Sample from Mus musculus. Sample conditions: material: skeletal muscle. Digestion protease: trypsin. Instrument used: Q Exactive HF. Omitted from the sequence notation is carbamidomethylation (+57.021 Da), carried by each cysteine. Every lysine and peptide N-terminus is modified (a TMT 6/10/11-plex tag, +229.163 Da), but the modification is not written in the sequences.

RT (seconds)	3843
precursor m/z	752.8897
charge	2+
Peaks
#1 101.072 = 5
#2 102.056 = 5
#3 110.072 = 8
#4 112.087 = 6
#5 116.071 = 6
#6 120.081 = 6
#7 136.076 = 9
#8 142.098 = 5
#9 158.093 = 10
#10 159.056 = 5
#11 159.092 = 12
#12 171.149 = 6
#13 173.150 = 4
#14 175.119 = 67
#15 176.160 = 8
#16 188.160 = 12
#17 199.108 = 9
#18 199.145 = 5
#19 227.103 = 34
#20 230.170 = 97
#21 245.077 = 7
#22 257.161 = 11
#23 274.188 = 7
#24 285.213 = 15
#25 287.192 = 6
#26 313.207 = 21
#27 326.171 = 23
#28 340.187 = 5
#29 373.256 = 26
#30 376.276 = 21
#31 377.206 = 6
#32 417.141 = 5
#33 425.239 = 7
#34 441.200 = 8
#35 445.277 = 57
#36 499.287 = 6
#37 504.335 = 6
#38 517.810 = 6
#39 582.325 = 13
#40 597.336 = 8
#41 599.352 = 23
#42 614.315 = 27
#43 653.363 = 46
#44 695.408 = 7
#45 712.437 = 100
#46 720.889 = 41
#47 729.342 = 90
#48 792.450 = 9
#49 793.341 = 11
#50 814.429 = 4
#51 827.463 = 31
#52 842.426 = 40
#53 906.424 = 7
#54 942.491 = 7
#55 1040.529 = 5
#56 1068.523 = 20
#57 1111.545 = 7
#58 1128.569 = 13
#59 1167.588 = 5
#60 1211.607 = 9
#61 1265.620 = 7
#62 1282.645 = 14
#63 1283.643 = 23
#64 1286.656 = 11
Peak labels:
imm(E): 102.056
imm(R-17): 112.087
y1-17: 158.093
imm(W): 159.092
y1: 175.119
whole tag: 230.170
y2-17: 257.161
y2: 274.188
internal DLP: 326.171
internal LPE: 340.187
y3: 373.256
b1: 377.206
internal WDD: 417.141
internal PEVV: 425.239
internal DDLP: 441.200
b2-64: 499.287
y5-17: 582.325
y5: 599.352
b3-64: 614.315
y6-17: 695.408
y6: 712.437
prec-64^2: 720.889
b4-64: 729.342
b4: 793.341
y7: 827.463
b5-64: 842.426
b5: 906.424
y8: 942.491
b7-64: 1068.523
y9-17: 1111.545
y9: 1128.569
b8-64: 1167.588
Interpretation: M(+15.99)WDDLPEVVR
Chance of being right: 99%
Elemental formula: C64[13C]4H106N15[15N]O20S
Theoretical neutral mass: 1503.7595 Da
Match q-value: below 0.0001
From protein: D-beta-hydroxybutyrate dehydrogenase, mitochondrial (Bdh1, Q80XN0)
Protein's organism: Mus musculus